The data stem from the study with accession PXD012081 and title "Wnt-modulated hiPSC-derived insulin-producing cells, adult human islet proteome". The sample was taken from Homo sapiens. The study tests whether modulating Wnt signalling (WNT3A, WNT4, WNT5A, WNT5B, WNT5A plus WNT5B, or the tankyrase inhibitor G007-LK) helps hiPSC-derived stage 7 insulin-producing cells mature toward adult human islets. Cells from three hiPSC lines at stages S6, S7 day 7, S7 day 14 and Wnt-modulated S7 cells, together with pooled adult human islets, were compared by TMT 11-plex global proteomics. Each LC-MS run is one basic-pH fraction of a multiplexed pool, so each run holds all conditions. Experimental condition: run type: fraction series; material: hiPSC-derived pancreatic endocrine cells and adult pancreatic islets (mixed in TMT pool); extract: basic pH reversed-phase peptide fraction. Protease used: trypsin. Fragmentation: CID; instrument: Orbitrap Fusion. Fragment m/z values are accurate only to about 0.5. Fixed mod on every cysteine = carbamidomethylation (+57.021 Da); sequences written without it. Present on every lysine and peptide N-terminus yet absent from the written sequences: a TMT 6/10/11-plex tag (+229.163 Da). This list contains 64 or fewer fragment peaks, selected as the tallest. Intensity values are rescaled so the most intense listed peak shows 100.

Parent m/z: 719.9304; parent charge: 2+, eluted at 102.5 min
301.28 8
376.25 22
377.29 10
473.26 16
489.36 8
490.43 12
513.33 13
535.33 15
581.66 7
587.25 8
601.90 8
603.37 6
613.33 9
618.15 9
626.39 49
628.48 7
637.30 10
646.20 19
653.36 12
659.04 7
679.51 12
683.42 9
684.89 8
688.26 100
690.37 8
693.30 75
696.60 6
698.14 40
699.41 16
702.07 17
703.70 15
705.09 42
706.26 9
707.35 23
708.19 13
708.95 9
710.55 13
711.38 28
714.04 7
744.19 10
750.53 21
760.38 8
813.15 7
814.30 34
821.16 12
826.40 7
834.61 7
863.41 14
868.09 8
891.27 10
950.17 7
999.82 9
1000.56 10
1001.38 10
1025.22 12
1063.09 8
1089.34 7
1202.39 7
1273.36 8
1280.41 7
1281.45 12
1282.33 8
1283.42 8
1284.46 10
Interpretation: AIAQFMATK
Certainty: 90%
Other contenders: none
Cleavages seen: 5 of 8; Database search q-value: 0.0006; Protein's organism: Homo sapiens
Marked peaks:
b1: 301.28
y1: 376.25
y7++: 513.33
b4: 613.33
y4: 679.51
b5: 760.38
y5: 826.40